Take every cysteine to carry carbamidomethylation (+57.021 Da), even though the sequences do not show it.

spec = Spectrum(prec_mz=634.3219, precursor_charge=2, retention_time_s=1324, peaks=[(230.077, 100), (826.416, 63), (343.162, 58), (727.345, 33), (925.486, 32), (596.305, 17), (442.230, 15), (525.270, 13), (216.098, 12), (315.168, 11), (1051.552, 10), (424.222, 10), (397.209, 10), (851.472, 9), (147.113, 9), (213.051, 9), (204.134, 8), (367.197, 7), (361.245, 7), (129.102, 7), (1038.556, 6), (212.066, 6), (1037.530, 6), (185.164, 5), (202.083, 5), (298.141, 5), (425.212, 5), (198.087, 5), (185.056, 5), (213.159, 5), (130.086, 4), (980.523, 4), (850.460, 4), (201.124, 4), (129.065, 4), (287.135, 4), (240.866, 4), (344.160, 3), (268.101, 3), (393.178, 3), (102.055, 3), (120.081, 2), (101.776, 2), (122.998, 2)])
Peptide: DNLVVMATGYGK
Probability correct: 99%
Calculated monoisotopic mass: 1266.6278 Da; Precursor mass error: +1.1 ppm; Intensity explained: 79%; Stretches of unproven order: D1-N2
Annotated peaks: 147.113 -> y1 | 204.134 -> y2 | 367.197 -> y3 | 424.222 -> y4 | 525.270 -> y5 | 596.305 -> y6 | 727.345 -> y7 | 826.416 -> y8 | 925.486 -> y9 | 1038.556 -> y10 | 230.077 -> b2 | 343.162 -> b3 | 442.230 -> b4 | 129.102 -> y1-H2O | 130.086 -> y1-NH3 | 212.066 -> b2-H2O | 213.051 -> b2-NH3 | 202.083 -> a2 | 315.168 -> a3 | 185.164 -> internal LV-CO | 213.159 -> internal LV | 393.178 -> internal ATGY

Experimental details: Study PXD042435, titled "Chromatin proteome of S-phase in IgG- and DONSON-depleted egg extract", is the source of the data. The sample was obtained from Xenopus laevis. Conditions of this sample: material: egg extract replicating chromatin; fraction: band 04. Digested with trypsin. Analysis was carried out on Orbitrap Fusion Lumos.